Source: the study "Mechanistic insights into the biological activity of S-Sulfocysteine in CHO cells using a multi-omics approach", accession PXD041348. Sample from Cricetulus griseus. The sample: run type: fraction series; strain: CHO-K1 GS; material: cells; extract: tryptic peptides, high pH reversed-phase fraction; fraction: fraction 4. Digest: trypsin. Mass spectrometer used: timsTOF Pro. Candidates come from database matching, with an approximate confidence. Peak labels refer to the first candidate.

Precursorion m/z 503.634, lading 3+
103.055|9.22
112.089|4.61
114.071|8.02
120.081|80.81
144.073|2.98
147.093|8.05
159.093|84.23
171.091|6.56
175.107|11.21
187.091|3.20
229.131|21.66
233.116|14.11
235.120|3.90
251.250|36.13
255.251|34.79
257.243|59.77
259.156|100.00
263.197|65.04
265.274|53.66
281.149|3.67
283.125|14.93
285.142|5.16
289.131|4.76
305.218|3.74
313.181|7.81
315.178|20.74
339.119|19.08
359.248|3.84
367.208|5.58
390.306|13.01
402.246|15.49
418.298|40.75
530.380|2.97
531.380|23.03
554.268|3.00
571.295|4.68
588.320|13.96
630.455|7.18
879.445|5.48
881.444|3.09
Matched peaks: {"402.25": "y4", "588.32": "y5 +W", "879.45": "y8 +SGF", "418.30": "b1 +(+304.21)-L", "531.38": "b2 +L", "630.46": "b3 +V", "229.13": "y2-NH3", "571.30": "y5-NH3", "390.31": "a1", "120.08": "immonium F", "159.09": "immonium W"}
Sequence: (+304.21)-LLVSGFWGVAR
Conf.: 99%
Calculated mass: 1507.8836 Da | Share of listed intensity explained: 37% | Protein match: 7-dehydrocholesterol reductase (Dhcr7, A0A9J7JLT9) | Location: 422-432 | Precursor neutral mass: 1507.880 Da | Order not fixed by the main ion series: S4-F6, G8-R11